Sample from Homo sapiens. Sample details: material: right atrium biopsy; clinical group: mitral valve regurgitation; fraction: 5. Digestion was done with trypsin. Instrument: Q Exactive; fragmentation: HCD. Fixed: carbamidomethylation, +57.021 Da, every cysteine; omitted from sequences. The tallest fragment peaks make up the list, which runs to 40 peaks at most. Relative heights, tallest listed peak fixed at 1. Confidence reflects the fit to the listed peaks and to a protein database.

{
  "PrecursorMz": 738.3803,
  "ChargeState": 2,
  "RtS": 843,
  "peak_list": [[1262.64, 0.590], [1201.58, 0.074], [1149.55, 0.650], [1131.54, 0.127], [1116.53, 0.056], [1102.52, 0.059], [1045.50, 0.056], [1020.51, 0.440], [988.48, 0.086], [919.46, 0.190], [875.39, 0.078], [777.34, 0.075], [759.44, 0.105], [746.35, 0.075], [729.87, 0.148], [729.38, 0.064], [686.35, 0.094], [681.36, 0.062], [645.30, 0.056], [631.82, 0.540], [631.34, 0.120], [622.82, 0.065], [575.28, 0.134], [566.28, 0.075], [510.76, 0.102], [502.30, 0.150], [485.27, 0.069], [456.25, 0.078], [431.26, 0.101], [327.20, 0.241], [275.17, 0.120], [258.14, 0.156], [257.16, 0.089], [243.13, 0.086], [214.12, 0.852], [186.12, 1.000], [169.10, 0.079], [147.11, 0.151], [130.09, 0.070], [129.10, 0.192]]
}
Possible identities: {"NVIETCKEAGVQK": 0.99}
Modifications: only the fixed ones
Elemental formula: C61H106N18O22S
Monoisotopic mass: 1474.7450 Da
Precursor error: +0.7 ppm
Backbone bonds with an ion: 12 of 12
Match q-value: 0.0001
Organism: Homo sapiens
Order not fixed by the main ion series: none
Peak assignments:
y1: 147.11
y2: 275.17
y4: 431.26
y5: 502.30
y6: 631.34
y7: 759.44
y8: 919.46
y9: 1020.51
y9(2+): 510.76
y10: 1149.55
y10(2+): 575.28
y11: 1262.64
y11(2+): 631.82
y12(2+): 681.36
b2: 214.12
b3: 327.20
b4: 456.25
b9: 1045.50
b10: 1102.52
b11: 1201.58
y1-H2O: 129.10
y1-NH3: 130.09
y2-H2O: 257.16
y2-NH3: 258.14
y5-NH3: 485.27
y10-H2O: 1131.54
y10-H2O(2+): 566.28
y11-H2O(2+): 622.82
a2: 186.12
precursor-H2O(2+): 729.38
precursor-NH3(2+): 729.87
int IE: 243.13